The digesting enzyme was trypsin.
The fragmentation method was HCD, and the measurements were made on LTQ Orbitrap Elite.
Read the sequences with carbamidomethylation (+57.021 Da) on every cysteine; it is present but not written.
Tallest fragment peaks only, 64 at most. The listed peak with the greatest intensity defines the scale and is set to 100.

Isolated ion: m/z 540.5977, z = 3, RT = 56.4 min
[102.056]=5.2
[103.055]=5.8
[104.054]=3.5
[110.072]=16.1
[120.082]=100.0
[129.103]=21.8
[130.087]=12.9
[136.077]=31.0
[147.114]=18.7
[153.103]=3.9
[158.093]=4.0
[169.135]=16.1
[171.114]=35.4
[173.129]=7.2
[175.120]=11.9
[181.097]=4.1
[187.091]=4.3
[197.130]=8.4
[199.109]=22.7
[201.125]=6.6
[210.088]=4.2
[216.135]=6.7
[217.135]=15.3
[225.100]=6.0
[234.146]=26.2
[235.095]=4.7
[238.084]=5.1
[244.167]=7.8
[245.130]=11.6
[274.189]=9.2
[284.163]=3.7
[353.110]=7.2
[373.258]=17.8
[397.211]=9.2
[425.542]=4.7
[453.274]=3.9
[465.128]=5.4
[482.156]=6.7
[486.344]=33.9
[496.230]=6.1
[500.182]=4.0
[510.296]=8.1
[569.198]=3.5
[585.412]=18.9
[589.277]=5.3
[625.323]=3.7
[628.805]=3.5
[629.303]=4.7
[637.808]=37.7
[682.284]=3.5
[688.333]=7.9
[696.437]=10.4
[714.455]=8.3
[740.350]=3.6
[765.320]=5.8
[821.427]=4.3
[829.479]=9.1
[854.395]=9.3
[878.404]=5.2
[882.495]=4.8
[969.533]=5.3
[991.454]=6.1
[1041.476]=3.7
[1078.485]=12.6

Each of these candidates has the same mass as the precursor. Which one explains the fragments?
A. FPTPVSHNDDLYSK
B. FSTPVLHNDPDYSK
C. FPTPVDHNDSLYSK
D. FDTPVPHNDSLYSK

Choice A, FPTPVSHNDDLYSK. Per candidate, the matched b and y ions number 15 for A, 4 for B, 10 for C and 6 for D.

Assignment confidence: 99%
Annotated peaks: [(110.07, "imm. H"), (120.08, "imm. F"), (129.10, "y(1)-H2O"), (130.09, "y(1)-NH3"), (136.08, "imm. Y"), (147.11, "y(1)"), (169.14, "int PV-CO"), (197.13, "int PV"), (199.11, "y(3)++"), (216.14, "y(2)-H2O"), (217.14, "a(2)"), (225.10, "int SH"), (234.15, "y(2)"), (245.13, "b(2)"), (284.16, "int PVS"), (397.21, "y(3)"), (425.54, "y(11)+++"), (496.23, "y(8)++"), (510.30, "y(4)"), (589.28, "y(10)++"), (625.32, "y(5)"), (628.81, "y(11)-H2O++"), (629.30, "y(11)-H2O++ iso1"), (637.81, "y(11)++"), (688.33, "y(12)++"), (740.35, "y(6)"), (854.40, "y(7)"), (991.45, "y(8)"), (1078.49, "y(9)")]